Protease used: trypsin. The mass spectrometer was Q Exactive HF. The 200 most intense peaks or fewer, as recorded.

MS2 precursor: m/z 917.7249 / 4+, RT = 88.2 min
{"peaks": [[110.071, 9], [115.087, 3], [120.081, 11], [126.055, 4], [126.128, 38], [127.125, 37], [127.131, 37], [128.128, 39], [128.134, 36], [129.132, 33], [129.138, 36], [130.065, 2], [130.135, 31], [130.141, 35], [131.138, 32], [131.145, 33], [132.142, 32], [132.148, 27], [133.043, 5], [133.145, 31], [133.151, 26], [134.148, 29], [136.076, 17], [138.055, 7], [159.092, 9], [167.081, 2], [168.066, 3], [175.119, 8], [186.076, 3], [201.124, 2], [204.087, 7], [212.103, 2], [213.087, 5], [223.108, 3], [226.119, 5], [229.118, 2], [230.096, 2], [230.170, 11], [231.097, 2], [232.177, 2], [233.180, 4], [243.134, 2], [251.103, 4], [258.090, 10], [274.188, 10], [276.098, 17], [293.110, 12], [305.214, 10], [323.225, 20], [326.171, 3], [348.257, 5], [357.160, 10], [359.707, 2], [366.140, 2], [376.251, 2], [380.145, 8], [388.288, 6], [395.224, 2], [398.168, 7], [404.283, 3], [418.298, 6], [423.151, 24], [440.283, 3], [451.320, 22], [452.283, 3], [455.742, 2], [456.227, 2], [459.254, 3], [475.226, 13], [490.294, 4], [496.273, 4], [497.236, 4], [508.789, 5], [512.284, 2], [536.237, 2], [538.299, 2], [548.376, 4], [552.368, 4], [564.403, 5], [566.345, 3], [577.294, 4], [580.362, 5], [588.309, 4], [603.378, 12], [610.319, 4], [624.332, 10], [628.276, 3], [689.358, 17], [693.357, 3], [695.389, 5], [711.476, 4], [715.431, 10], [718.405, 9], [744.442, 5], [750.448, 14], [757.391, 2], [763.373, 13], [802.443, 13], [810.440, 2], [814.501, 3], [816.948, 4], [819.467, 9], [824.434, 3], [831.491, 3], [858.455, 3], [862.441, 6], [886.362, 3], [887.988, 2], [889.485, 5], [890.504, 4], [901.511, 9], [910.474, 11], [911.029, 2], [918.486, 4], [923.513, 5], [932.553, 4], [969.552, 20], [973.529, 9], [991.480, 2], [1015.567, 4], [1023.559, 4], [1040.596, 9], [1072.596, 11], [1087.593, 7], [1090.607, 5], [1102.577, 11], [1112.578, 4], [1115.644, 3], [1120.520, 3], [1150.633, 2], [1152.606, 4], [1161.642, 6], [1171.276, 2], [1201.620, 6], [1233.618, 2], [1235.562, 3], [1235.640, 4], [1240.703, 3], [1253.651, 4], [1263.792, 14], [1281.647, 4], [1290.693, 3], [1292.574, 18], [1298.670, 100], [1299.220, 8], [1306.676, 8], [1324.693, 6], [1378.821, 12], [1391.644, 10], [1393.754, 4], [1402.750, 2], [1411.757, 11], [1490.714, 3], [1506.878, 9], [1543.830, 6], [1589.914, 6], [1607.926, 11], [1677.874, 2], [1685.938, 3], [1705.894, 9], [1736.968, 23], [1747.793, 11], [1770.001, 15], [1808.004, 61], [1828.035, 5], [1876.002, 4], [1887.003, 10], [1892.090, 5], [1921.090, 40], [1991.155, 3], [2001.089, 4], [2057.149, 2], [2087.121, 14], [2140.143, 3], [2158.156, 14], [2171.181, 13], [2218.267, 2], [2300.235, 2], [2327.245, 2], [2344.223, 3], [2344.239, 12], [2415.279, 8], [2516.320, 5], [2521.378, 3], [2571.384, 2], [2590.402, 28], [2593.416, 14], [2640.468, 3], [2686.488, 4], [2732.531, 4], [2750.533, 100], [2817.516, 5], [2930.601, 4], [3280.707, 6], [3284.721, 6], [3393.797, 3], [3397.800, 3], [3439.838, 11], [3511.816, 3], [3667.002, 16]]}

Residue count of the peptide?
Peptide length = 27 residues.

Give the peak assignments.
y(1) (175.12), y(2) (274.19), y(5) (577.29), y(6) (763.37), y(7) (862.44), y(8) (991.48), y(9) (1120.52), y(10) (1235.56), y(11) (1292.57), y(12) (1391.64), y(13) (1490.71), y(15) (1747.79), b(1) (376.25), b(3) (603.38), b(4) (718.41), b(5) (831.49), b(6) (1263.79), b(7) (1378.82), b(8) (1506.88), b(9) (1607.93), b(10) (1736.97), b(11) (1808.00), b(12) (1921.09), b(9)-H2O (1589.91), a(1) (348.26), internal PC(+57.02)V (357.16), internal PC(+57.02)VV (456.23), internal PC(+57.02)VVGD (628.28), imm C(cam) (133.04), imm W (159.09), cleaved tag (305.21), tag reporter (126.13), tag reporter (127.13), tag reporter (127.13), tag reporter (128.13), tag reporter (128.13), tag reporter (129.13), tag reporter (129.14), tag reporter (130.14), tag reporter (130.14), tag reporter (131.14), tag reporter (131.15), tag reporter (132.14), tag reporter (132.15), tag reporter (133.15), tag reporter (133.15), tag reporter (134.15)

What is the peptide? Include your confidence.
1) (+304.21)-ALNDLK(+304.21)DQTEAIPC(+57.02)VVGDEEVWTSDVR 98%

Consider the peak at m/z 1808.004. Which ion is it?
The m/z 1808.004 peak is b(11), meaning the first 11 residues (ALNDLKDQTEA), charge 1+.

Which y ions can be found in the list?
y1, y2, y5, y6, y7, y8, y9, y10, y11, y12, y13 and y15.